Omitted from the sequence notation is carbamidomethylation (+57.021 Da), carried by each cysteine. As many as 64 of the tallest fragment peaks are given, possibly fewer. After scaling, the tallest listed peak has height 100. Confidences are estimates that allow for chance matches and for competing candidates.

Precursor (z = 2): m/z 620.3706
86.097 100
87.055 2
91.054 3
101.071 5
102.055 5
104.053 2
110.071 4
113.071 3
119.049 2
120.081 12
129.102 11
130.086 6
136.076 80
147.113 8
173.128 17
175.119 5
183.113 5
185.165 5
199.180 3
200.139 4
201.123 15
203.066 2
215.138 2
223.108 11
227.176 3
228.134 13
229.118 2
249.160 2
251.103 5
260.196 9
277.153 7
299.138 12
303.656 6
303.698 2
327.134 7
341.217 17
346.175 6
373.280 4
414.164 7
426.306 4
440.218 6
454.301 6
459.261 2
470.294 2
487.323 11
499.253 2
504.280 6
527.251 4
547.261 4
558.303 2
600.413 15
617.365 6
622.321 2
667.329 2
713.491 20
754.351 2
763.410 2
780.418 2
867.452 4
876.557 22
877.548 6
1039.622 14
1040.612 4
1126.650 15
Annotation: 147.11 = y1 +K, 260.20 = y2 +L, 373.28 = y3 +I, 487.32 = y4 +N, 600.41 = y5 +L, 713.49 = y6 +L, 876.56 = y7 +Y, 1039.62 = y8 +Y, 1126.65 = y9 +S, 201.12 = b2 +IS, 527.25 = b4 +YY, 867.45 = b7 +LLN, 129.10 = y1-H2O, 130.09 = y1-NH3, 470.29 = y4-NH3, 183.11 = b2-H2O, 346.18 = b3-H2O, 622.32 = b5-H2O, 173.13 = a2, 499.25 = a4, 199.18 = int LL-CO, 200.14 = int LN-CO, 223.11 = int SY-CO, 227.18 = int LL, 228.13 = int LN, 249.16 = int YL-CO, 251.10 = int SY, 277.15 = int YL, 299.14 = int YY-CO, 327.13 = int YY, 341.22 = int LLN, 414.16 = int SYY, 440.22 = int YYL, 454.30 = int LLNI, 504.28 = int YLLN, 86.10 = L/I immonium, 87.06 = N immonium, 136.08 = Y immonium
Proposed peptide: ISYYLLNILK [very strong, 99%]
PTMs: none; Elemental formula: C61H98N12O15; Calculated mass: 1238.7275 Da; Matched intensity: 84%; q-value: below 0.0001; Taxon: Streptococcus mutans; Observed mass: 1238.727 Da

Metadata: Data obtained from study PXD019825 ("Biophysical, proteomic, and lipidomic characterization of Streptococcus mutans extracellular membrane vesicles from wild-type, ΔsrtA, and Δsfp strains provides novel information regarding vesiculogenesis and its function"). Sample organism: Streptococcus mutans serotype C. Sample details: material: cytoplasmic membrane; medium: Terleckyj defined medium; genotype: wild type. The peptides result from digestion with trypsin. Data acquired on Q Exactive HF.